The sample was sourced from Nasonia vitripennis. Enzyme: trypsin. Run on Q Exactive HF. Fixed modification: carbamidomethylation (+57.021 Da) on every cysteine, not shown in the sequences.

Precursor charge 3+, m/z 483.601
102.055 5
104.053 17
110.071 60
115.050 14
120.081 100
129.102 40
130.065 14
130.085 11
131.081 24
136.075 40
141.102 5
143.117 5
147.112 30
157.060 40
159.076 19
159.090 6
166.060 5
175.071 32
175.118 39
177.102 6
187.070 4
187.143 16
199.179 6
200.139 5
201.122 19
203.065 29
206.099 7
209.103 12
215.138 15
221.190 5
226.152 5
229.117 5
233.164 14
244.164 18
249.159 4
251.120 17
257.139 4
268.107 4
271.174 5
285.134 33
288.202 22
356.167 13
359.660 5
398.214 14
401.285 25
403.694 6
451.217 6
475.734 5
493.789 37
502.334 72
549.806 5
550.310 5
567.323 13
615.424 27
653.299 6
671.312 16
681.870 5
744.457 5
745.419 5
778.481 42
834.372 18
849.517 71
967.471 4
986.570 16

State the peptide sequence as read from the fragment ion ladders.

Since the precursor at m/z 483.601 has charge 3+, its neutral mass is 1447.781 Da.

y series, C-terminal end first, starting from the mass of water plus a proton (19.018):
y1 175.118: +156.100 = R
y2 288.202: +113.084 = L/I
y3 401.285: +113.083 = L/I
y4 502.334: +101.049 = T
y5 615.424: +113.090 = L/I
y6 778.481: +163.057 = Y
y7 849.517: +71.036 = A
y8 986.570: +137.053 = H
MH+ minus the last y ion: 462.22 = a stretch that the mass alone does not identify

With a proton (1.007) as the starting point, the b ladder from the N-terminus reads:
b2 203.065: +202.058 = a mass that would fit A + M, or D + S
b(n) 671.312: +468.247 = a stretch that the mass alone does not identify
b(n) 834.372: +163.060 = Y

Given the precursor mass, the b ion at 203.065 and the y ion at 986.570 break bonds that are 260.16 apart: a mass that would fit F + L/I

What the steps support is [202.058 Da][260.16 Da]HAYLTLLR; they leave the rest open. Each L may be isoleucine.

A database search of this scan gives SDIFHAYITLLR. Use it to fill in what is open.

SD weighs 202.059, for the gap of 202.058.
IF weighs 260.152, for the gap of 260.16.
The whole peptide comes to 1447.782 Da, against 1447.781 measured.

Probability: 99%
Annotation:
H immonium 110.071
F immonium 120.081
Y immonium 136.075
a(2) 175.071
y(1) 175.118
int(IT-CO) 187.143
int(DI-CO) 201.122
b(2) 203.065
int(HA) 209.103
int(IT) 215.138
int(DI) 229.117
int(FH-CO) 257.139
y(2)-NH3 271.174
int(FH) 285.134
y(2) 288.202
int(FHA) 356.167
int(IFH) 398.214
y(3) 401.285
y(8)++ 493.789
y(4) 502.334
y(9)++ 567.323
y(5) 615.424
b(6)-H2O 653.299
b(6) 671.312
y(6) 778.481
b(7) 834.372
y(7) 849.517
y(8) 986.570